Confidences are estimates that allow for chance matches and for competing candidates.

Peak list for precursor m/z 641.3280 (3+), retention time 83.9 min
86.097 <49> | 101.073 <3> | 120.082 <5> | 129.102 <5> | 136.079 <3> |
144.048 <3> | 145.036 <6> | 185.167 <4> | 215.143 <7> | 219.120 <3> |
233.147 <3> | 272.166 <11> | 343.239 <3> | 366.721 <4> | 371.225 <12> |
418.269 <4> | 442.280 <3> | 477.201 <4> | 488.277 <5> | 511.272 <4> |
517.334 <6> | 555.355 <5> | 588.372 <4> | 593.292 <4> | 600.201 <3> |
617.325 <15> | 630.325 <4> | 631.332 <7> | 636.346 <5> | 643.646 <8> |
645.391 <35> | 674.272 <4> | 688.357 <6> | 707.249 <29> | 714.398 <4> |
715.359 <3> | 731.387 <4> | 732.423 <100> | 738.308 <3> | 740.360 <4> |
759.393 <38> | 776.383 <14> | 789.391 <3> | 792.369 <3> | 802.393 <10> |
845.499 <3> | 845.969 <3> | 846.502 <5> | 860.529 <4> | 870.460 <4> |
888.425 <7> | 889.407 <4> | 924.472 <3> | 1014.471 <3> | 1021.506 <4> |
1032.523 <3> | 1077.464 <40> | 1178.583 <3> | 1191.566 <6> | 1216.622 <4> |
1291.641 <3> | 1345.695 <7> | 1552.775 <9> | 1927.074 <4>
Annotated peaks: 418.269 -> y4 | 517.334 -> y5 +V | 588.372 -> y6 +A | 645.391 -> y7 +G | 732.423 -> y8 +S | 366.721 -> y8++ | 845.499 -> y9 +I | 1291.641 -> y13 | 776.383 -> y15++ +PY | 215.143 -> b2 +TL | 272.166 -> b3 +G | 371.225 -> b4 +V | 1077.464 -> b10 | 129.102 -> y1-H2O | 477.201 -> int(PYTD) | 707.249 -> int(PYTDDD) | 86.097 -> immonium L/I
What it could be:
1. TLGVPYTDDDISGAVASLK [99%]
Mods: none
Calculated mass: 1920.9680 Da
Matched intensity: 57%
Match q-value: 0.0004
Neutral mass: 1920.962 Da
Order not fixed by the main ion series: T1-L2, P5-Y6, T7-D10, A16-K19

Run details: Biological source: Pseudomonas fluorescens. Conditions of this sample: material: cells; medium: BHI broth; time: 24 h growth; extract: whole-cell lysate, tryptic digest. The digest was prepared with trypsin. For these measurements the instrument was TripleTOF 6600.